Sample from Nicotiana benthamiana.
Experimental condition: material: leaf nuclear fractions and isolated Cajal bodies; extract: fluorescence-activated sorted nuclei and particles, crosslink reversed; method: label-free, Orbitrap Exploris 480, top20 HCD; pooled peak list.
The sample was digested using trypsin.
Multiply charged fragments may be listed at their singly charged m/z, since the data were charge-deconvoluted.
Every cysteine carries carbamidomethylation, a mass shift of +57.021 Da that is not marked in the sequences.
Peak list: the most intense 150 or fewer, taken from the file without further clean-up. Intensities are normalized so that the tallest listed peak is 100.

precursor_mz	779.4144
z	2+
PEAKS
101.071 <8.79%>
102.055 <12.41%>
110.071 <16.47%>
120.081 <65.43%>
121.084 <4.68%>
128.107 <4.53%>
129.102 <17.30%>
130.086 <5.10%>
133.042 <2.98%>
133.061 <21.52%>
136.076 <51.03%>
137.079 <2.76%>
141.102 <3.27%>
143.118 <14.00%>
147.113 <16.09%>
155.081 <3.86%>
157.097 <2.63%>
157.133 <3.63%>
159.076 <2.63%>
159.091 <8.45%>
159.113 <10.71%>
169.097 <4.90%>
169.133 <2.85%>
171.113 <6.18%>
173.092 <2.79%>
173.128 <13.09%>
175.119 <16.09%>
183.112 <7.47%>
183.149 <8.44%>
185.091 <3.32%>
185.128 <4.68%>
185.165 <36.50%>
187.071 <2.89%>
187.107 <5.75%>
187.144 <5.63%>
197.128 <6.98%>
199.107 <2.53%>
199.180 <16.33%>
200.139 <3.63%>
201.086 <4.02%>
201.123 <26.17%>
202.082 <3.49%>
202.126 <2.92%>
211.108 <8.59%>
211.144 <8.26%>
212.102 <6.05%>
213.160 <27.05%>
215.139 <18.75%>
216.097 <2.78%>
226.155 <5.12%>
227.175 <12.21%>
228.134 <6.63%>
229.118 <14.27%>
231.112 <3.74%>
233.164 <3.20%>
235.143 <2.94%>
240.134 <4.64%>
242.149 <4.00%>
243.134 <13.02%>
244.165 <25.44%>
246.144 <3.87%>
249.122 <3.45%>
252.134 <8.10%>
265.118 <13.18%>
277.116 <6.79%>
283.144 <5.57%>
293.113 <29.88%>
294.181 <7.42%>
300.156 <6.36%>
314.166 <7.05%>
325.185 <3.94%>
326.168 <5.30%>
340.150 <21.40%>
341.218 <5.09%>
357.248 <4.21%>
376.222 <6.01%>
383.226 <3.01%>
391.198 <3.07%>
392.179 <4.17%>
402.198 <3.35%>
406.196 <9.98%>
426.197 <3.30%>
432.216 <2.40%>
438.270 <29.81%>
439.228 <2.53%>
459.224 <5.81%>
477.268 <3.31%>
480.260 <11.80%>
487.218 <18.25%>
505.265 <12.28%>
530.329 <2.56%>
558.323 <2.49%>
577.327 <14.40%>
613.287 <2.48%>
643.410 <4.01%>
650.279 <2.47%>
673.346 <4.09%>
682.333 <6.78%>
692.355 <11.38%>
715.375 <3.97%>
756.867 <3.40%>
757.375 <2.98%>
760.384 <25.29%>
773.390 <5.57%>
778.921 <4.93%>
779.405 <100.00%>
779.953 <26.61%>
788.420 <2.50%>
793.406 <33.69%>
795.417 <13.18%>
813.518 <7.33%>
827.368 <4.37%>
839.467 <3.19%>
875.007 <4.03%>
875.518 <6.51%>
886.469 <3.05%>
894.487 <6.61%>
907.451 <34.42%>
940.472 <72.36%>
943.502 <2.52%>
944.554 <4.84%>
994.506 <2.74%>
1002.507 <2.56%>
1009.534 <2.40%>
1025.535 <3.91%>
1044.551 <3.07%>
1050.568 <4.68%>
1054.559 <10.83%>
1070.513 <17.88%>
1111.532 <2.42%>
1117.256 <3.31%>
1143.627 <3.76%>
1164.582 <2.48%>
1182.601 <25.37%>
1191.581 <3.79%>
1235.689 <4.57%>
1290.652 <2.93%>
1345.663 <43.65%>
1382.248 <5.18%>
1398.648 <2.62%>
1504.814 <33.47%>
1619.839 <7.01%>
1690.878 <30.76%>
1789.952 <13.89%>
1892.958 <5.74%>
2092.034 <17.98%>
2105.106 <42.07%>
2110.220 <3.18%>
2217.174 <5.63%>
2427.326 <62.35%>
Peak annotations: 175.119 -> y1, 577.327 -> y5, 692.355 -> y6, 793.406 -> y7, 940.472 -> y8, 1182.601 -> y10, 1345.663 -> y11, 213.160 -> b2, 376.222 -> b3, 505.265 -> b4, 1164.582 -> y10-H2O, 185.165 -> a2, 477.268 -> a4, 392.179 -> int(VYE), 406.196 -> int(YEL), 102.055 -> Imm-E, 120.081 -> Imm-F, 136.076 -> Imm-Y, 121.084 -> Imm-F isotope, 137.079 -> Imm-Y isotope
Likeliest peptide: LVYELFTDTLTSR
Reliability: 99%
Mods: none
Chemical formula: C71H112N16O23
Calculated monoisotopic mass: 1556.8086 Da
Precursor error: +3.6 ppm
Cleavages seen: 8 of 12
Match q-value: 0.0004
Observed mass: 1556.814 Da
Order not fixed by the main ion series: L1-V2, T9-S12